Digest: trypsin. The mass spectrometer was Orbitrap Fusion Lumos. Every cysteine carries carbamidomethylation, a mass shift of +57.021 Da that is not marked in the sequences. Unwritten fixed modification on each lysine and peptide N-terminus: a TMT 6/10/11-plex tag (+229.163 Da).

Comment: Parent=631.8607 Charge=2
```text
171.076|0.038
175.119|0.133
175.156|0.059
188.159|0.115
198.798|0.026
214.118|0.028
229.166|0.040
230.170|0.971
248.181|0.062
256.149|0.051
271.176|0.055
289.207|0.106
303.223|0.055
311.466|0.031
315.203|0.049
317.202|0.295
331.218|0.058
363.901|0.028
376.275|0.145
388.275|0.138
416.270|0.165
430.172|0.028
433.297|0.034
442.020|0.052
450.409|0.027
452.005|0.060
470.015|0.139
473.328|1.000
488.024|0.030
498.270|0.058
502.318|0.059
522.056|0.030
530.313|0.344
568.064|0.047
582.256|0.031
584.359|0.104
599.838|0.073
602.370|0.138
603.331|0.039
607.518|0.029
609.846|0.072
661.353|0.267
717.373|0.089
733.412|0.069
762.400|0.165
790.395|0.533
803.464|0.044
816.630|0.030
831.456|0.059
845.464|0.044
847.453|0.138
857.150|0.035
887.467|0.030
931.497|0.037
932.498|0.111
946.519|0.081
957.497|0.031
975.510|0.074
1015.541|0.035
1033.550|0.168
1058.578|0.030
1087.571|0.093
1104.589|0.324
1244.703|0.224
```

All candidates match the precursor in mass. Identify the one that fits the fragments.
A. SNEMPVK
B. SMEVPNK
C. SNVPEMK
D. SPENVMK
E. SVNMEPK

E fits best.

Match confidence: 99%
Peak identities: internal VN at 214.118 | whole tag at 230.170 | a1 at 289.207 | b1 at 317.202 | y1 at 376.275 | a2 at 388.275 | b2 at 416.270 | y2 at 473.328 | a3 at 502.318 | b3 at 530.313 | y3-18 at 584.359 | y3 at 602.370 | b4 at 661.353 | y4 at 733.412 | a5 at 762.400 | b5 at 790.395 | y5 at 847.453 | y6 at 946.519